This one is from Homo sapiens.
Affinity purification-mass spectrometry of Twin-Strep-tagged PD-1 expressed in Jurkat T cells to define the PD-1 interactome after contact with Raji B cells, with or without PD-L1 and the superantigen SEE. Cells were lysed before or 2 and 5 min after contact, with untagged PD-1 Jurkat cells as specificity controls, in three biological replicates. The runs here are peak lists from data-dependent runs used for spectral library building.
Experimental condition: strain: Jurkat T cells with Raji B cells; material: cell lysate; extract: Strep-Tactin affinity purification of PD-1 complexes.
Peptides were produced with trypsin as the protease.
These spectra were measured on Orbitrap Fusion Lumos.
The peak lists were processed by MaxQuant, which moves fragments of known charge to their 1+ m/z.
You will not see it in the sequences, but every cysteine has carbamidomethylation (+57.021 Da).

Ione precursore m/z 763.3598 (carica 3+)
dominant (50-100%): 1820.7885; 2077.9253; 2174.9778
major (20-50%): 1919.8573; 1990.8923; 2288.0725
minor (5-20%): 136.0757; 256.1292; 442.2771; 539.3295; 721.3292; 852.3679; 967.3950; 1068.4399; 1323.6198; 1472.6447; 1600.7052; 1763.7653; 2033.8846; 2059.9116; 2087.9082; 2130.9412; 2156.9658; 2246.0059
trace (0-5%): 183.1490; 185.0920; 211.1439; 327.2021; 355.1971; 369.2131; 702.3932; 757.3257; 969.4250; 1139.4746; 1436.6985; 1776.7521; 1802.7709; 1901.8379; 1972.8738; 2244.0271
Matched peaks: -
Call: none found